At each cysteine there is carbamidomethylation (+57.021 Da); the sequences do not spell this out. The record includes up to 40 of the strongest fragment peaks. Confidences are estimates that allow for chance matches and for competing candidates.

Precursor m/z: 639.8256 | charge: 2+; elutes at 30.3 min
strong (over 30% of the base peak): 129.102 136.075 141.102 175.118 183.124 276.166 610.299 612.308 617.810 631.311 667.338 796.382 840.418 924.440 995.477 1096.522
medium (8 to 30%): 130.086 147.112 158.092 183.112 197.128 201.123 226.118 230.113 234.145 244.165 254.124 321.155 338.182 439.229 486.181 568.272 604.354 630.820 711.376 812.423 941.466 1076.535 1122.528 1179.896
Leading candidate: [Delta:H(2)C(2)]-RTAQEVETYR
Chance of being right: 90%
Alternative assignments: nothing close
Theoretical neutral mass: 1277.6364 Da; Error: +0.2 ppm; Explained intensity: 62%; Bonds covered: 9 of 9; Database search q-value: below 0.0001; Protein's organism: Homo sapiens; Measured neutral mass: 1277.637 Da
Fragment assignments: 136.075 = Imm-Y, 158.092 = y1-NH3, 175.118 = y1, 183.124 = b1, 321.155 = y2-NH3, 338.182 = y2, 439.229 = y3, 568.272 = y4, 612.308 = b5, 630.820 = precursor-H2O^2+, 631.311 = precursor-NH3^2+, 667.338 = y5, 711.376 = b6, 796.382 = y6, 812.423 = a7, 840.418 = b7, 924.440 = y7, 941.466 = b8, 995.477 = y8, 1096.522 = y9

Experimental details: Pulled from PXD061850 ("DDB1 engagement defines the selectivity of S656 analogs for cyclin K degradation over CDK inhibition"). The analysed material came from Homo sapiens. Conditions of this sample: strain: OCI-AML5; material: cells. The proteins were cleaved with trypsin. Instrument: Q Exactive HF; fragmentation: HCD.